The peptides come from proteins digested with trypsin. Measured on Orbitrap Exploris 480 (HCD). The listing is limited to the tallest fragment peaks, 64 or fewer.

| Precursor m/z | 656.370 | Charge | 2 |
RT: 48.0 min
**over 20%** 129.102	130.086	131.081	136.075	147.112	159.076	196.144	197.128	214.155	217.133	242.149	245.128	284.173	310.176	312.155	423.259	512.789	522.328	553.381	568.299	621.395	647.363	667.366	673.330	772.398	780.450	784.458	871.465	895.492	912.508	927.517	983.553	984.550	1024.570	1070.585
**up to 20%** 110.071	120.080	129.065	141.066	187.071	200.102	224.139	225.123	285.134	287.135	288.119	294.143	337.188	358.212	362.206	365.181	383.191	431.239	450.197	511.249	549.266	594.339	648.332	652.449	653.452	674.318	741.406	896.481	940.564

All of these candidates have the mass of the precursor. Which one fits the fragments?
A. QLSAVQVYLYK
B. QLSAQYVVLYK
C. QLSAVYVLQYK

(B)
b and y ions that find a matching peak: 7 for A, 9 for B and 6 for C.

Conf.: almost certain, 99%
Assigned peaks: 147.112: y1, 310.176: y2, 423.259: y3, 522.328: y4, 621.395: y5, 784.458: y6, 983.553: y8, 1070.585: y9, 242.149: b2, 129.102: y1-H2O, 130.086: y1-NH3, 895.492: y7-NH3, 224.139: b2-H2O, 225.123: b2-NH3, 312.155: b3-NH3, 383.191: b4-NH3, 511.249: b5-NH3, 673.330: b6-H2O, 674.318: b6-NH3, 772.398: b7-H2O, 871.465: b8-H2O, 984.550: b9-H2O, 214.155: a2, 647.363: precursor-H2O^2, 131.081: int. SA-CO, 141.066: int. SA-H2O, 159.076: int. SA, 200.102: int. AQ, 287.135: int. SAQ, 362.206: int. YVV, 450.197: int. SAQY, 136.075: imm Y